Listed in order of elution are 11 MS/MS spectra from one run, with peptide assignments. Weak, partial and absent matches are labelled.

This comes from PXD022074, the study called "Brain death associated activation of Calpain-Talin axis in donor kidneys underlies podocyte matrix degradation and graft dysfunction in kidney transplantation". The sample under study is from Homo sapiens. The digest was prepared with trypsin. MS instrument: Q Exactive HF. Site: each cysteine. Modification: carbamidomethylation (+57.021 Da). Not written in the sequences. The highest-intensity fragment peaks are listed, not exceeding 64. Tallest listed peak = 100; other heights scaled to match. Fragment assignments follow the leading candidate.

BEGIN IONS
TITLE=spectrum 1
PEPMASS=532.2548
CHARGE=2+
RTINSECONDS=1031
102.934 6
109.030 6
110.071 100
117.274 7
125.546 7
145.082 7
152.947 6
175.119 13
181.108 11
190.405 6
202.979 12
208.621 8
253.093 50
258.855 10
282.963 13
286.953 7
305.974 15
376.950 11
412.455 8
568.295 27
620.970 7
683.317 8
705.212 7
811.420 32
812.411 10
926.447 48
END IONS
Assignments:
y1 +R	175.119
y4 +QQH	568.295
y5 +D	683.317
y6 +K	811.420
y7 +D	926.447
b2 +HD	253.093
Imm-H	110.071
Best hit: HDKDQQHR
Conf.: almost certain

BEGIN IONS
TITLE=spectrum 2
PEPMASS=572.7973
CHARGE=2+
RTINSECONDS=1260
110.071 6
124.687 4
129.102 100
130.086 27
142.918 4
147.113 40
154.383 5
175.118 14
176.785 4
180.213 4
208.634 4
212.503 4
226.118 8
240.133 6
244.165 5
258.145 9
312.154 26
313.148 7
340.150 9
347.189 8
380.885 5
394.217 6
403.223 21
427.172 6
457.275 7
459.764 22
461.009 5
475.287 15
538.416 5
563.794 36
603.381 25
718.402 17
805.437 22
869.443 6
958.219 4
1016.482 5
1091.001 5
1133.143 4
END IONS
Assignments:
y1 +K	147.113
y3 +AE	347.189
y4 +K	475.287
y5 +K	603.381
y6 +D	718.402
y7 +S	805.437
y7++	403.223
y8++ +I	459.764
b3 +[Gln->pyro-Glu]-QDI	340.150
b8	869.443
y1-H2O	129.102
y1-NH3	130.086
y2-H2O	258.145
y4-H2O	457.275
y7-H2O++	394.217
a3	312.154
p-H2O++	563.794
Best hit: [Gln->pyro-Glu]-QDISDKKAEK
Conf.: almost certain

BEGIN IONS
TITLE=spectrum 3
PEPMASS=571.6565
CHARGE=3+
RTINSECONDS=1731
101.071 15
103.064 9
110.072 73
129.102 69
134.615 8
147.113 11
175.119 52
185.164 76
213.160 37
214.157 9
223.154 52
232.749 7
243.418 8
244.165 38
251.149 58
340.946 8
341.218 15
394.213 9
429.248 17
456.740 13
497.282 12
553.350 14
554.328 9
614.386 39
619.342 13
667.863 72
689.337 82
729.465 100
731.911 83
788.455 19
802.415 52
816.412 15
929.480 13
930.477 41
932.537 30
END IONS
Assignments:
y1 +R	175.119
y5	497.282
y12++	619.342
y13++ +P	667.863
y14++ +K	731.911
y15++ +L	788.455
b2 +HL	251.149
b7-NH3++	394.213
a2	223.154
Imm-H	110.072
Best hit: HLKPGDRVAIEPGAPR
Conf.: highly likely

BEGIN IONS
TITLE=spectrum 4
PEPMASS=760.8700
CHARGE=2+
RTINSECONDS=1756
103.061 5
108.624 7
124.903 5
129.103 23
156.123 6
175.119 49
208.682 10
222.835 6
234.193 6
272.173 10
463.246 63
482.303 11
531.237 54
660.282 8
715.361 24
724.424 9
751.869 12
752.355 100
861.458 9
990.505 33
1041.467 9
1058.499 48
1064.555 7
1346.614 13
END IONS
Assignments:
y1 +R	175.119
y3 +CK	463.246
y7	861.458
y8 +E	990.505
b4	531.237
b5 +E	660.282
b9	1058.499
b11 +CK	1346.614
b9-NH3	1041.467
p-H2O++	751.869
p-NH3++	752.355
Best hit: RCVDEGLLDCKR
Conf.: highly likely

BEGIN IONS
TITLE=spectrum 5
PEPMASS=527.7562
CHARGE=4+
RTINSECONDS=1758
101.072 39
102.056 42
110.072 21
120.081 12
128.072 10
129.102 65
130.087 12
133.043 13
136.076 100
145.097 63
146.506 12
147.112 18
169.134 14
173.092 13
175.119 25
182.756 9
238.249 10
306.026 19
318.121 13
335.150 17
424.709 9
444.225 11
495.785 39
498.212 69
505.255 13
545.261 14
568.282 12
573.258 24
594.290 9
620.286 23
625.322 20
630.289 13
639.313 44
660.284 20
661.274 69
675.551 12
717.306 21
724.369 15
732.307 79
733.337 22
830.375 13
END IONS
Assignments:
y1 +R	175.119
y2 +C	335.150
y3 +Y	498.212
y4 +Y	661.274
y5 +A	732.307
b2 +TA	173.092
b11++	639.313
b13++ +VA	724.369
y2-NH3	318.121
a2	145.097
Imm-Q	101.072
Imm-E	102.056
Imm-H	110.072
Imm-C(cam)	133.043
Imm-Y	136.076
Best hit: TAQEHDKRDPVVAYYCR
Conf.: highly likely

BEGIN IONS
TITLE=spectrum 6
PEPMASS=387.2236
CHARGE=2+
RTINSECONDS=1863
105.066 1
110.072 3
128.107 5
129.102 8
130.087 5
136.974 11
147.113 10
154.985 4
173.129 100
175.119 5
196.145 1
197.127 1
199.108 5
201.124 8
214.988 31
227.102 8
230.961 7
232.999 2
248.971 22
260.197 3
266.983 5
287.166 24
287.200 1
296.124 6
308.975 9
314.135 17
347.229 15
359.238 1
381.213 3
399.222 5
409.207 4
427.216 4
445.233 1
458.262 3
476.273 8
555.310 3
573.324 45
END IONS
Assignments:
y1 +K	147.113
y2 +L	260.197
y3 +S	347.229
y4 +E	476.273
y5 +P	573.324
y5++	287.166
b2 +SI	201.124
b4 +PE	427.216
y1-H2O	129.102
y1-NH3	130.087
y4-H2O	458.262
y5-H2O	555.310
b4-H2O	409.207
a2	173.129
a4	399.222
int PE-CO	199.108
int PE	227.102
int PES-H2O	296.124
int PES	314.135
Best hit: SIPESLK
Conf.: about even
Other possibilities: SLPESLK [about even]

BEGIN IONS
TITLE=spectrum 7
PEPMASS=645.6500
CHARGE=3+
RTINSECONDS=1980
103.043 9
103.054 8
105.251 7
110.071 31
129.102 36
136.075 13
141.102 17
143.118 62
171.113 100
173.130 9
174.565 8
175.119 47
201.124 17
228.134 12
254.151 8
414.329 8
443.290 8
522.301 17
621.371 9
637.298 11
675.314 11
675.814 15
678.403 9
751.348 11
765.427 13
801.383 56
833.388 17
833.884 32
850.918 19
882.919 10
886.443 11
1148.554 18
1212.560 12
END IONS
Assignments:
y1 +R	175.119
y4 +YLA	522.301
y5 +V	621.371
y6 +G	678.403
y7 +S	765.427
y11	1212.560
y12++ +H	675.314
y16++	833.388
y17++ +V	882.919
b2 +VA	171.113
y16-CH4SO++	801.383
y17-CH4SO++	850.918
a2	143.118
int VT-CO	173.130
int VT	201.124
Imm-H	110.071
Imm-Y	136.075
y12++ 13C	675.814
y16++ 13C	833.884
Best hit: VAVTGGTHGNEM[Oxidation]SGVYLAR
Conf.: almost certain

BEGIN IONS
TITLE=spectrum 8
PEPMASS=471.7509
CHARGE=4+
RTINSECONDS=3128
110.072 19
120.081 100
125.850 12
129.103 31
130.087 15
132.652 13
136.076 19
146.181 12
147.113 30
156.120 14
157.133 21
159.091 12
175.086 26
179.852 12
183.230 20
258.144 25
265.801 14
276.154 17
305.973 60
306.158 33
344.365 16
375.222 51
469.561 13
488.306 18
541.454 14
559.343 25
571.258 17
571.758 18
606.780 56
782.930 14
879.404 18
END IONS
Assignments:
y1 +K	147.113
y2 +E	276.154
y3 +V	375.222
y4 +L	488.306
y5 +A	559.343
b8++	571.258
b9++ +A	606.780
y1-H2O	129.103
y1-NH3	130.087
y2-H2O	258.144
a2	306.158
Imm-H	110.072
Imm-F	120.081
Imm-W	159.091
b8++ 13C	571.758
Best hit: FWKEHHFEAIALVEK
Conf.: almost certain

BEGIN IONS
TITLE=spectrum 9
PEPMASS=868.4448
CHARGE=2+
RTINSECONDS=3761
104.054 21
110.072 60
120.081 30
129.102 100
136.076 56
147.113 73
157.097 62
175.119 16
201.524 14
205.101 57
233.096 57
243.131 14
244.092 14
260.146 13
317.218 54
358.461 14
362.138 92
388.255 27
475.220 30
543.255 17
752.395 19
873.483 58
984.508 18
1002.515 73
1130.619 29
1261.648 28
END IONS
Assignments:
y1 +K	147.113
y3 +GL	317.218
y4 +A	388.255
y8	873.483
y9 +E	1002.515
y10 +K	1130.619
y11 +M	1261.648
y13++ +EL	752.395
b2 +TM	233.096
b3 +E	362.138
b4 +L	475.220
y1-H2O	129.102
y9-H2O	984.508
a2	205.101
Imm-M	104.054
Best hit: TMELMKEGLEWAGLK
Conf.: almost certain

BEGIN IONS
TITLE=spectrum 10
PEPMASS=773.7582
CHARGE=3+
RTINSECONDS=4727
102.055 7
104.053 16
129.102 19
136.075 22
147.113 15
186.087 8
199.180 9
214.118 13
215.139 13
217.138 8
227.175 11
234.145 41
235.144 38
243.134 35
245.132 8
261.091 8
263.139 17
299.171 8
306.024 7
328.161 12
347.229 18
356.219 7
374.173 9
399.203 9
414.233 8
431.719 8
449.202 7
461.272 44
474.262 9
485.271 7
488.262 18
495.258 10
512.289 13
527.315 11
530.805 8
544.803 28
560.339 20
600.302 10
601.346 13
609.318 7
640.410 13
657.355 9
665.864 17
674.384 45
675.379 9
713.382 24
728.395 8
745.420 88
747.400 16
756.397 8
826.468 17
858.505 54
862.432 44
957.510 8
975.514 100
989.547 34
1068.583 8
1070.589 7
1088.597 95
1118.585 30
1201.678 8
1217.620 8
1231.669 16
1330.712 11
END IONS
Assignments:
y1 +K	147.113
y2 +S	234.145
y3 +L	347.229
y4 +N	461.272
y5 +V	560.339
y6 +N	674.384
y7 +A	745.420
y8 +L	858.505
y9 +M	989.547
y10 +E	1118.585
y11 +I	1231.669
b2 +YV	263.139
b4 +GE	449.202
b7 +KGI	747.400
b8 +D	862.432
b8++	431.719
b9 +I	975.514
b9++	488.262
b10 +I	1088.597
b10++	544.803
b11 +I	1201.678
b11++	601.346
b12 +E	1330.712
b12++	665.864
y1-H2O	129.102
y6-NH3	657.355
y7-NH3	728.395
b2-H2O	245.132
b9-H2O	957.510
b10-H2O	1070.589
a2	235.144
int AN	186.087
int II-CO	199.180
int NV	214.118
int IE-CO	215.139
int II	227.175
int IE	243.134
int EM	261.091
int LAN	299.171
int NVN	328.161
int IIE	356.219
int IEM	374.173
int VGEK	414.233
Imm-E	102.055
Imm-M	104.053
Imm-Y	136.075
Best hit: YVGEKGIDIIIEMLANVNLSK
Conf.: almost certain

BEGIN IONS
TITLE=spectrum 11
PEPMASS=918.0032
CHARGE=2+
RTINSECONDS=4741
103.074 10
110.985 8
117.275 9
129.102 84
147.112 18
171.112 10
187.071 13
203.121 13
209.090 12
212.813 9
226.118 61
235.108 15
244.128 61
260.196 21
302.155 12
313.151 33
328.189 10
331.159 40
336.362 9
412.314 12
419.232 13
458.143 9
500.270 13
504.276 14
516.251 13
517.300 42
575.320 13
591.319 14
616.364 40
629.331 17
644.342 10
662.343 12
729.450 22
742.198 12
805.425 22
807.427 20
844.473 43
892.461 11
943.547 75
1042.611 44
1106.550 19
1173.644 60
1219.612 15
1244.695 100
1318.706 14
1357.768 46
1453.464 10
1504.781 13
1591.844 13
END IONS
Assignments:
y1 +K	147.112
y2 +L	260.196
y4 +QE	517.300
y5 +V	616.364
y6 +I	729.450
y7 +D	844.473
y8 +V	943.547
y9 +V	1042.611
y10 +M	1173.644
y11 +A	1244.695
y12 +L	1357.768
b2 +DK	244.128
b3 +S	331.159
b5 +FL	591.319
b6 +A	662.343
b8 +MV	892.461
b10 +VD	1106.550
b12 +IV	1318.706
y1-H2O	129.102
y4-NH3	500.270
b2-H2O	226.118
b3-H2O	313.151
b6-H2O	644.342
int SF	235.108
int AMV	302.155
Best hit: DKSFLAMVVDIVQELK
Conf.: almost certain